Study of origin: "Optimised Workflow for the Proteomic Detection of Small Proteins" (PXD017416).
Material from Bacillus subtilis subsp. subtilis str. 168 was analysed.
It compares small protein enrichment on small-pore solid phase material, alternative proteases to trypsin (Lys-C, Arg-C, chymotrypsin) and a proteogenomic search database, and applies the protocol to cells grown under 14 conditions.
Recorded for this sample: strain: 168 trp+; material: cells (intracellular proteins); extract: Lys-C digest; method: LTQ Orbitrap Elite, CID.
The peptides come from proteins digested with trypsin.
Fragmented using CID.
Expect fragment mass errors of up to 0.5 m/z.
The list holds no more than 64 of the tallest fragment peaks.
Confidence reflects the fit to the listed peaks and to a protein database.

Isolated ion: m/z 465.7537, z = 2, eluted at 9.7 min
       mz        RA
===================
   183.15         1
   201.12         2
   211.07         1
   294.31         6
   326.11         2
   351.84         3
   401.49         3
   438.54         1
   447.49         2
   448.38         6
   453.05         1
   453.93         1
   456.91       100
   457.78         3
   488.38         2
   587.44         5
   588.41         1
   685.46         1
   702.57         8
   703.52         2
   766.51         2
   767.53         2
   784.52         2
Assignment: EVDVRANK
Confidence: near certain
Elemental formula: C38H67N13O14
Calculated monoisotopic mass: 929.4930 Da
Mass error: -0.2 ppm
Matched intensity: 83%
Cleavages seen: 3 of 7
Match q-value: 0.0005
From protein: Large ribosomal subunit protein uL23 (rplW, P42924)
Residues: 29-36
Species: Bacillus subtilis
Neutral mass: 929.493 Da
Annotated peaks: 294.31 [y5^2+], 351.84 [y6^2+], 401.49 [y7^2+], 456.91 [parent-H2O^2+], 587.44 [y5], 588.41 [y5 isotope], 702.57 [y6], 703.52 [y6 isotope], 766.51 [b7-H2O]